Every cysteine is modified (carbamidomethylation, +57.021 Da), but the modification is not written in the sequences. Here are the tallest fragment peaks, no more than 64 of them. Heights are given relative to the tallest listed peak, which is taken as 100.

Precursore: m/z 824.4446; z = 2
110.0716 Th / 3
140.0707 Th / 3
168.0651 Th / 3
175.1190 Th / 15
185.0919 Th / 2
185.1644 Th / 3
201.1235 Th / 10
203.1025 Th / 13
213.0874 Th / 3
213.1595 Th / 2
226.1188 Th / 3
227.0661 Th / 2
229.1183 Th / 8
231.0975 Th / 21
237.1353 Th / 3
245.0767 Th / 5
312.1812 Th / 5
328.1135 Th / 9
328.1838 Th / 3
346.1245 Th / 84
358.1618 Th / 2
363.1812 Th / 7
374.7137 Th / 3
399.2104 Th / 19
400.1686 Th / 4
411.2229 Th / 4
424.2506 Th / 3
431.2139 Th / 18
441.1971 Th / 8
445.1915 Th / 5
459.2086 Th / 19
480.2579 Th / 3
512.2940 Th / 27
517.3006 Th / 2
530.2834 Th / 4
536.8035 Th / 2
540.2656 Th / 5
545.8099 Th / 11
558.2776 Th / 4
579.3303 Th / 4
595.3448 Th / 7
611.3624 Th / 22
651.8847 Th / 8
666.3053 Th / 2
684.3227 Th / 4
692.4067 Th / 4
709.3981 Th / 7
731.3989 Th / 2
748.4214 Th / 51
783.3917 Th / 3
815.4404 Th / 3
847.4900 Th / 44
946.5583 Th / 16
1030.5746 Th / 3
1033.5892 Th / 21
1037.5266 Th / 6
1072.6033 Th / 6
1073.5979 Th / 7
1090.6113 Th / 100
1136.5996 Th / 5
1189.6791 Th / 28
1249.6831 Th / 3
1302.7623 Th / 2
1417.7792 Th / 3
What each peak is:
175.12 → y1 +R
312.18 → y2 +H
399.21 → y3 +S
512.29 → y4 +L
611.36 → y5 +V
748.42 → y6 +H
847.49 → y7 +V
424.25 → y7^2+
946.56 → y8 +V
1033.59 → y9 +S
517.30 → y9^2+
1090.61 → y10 +G
545.81 → y10^2+
1189.68 → y11 +V
595.34 → y11^2+
1302.76 → y12 +L
651.88 → y12^2+
1417.78 → y13 +D
709.40 → y13^2+
231.10 → b2 +TE
346.12 → b3 +D
459.21 → b4 +L
558.28 → b5 +V
1037.53 → b10
1136.60 → b11 +V
1249.68 → b12 +L
731.40 → y6-NH3
1072.60 → y10-H2O
536.80 → y10-H2O^2+
213.09 → b2-H2O
328.11 → b3-H2O
441.20 → b4-H2O
540.27 → b5-H2O
684.32 → b7-H2O
783.39 → b8-H2O
203.10 → a2
431.21 → a4
530.28 → a5
815.44 → precursor-H2O^2+
185.16 → internal LV-CO
201.12 → internal LS
213.16 → internal LV
227.07 → internal ED-H2O
229.12 → internal DL
237.14 → internal VH
245.08 → internal ED
328.18 → internal DLV
358.16 → internal EDL
110.07 → immonium H
1073.60 → y10-H2O M+1
Best hit: TEDLVGSVVHVLSHR
Confidence: secure
Molecular formula: C71H118N22O23
Theoretical neutral mass: 1646.8740 Da
Matched intensity: 93%
Bonds covered: 13 of 14
From protein: MTOR-associated protein MEAK7 (MEAK7, Q6P9B6)
Taxon: Homo sapiens

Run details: Sample origin: Homo sapiens. The experiment used HCD for fragmentation.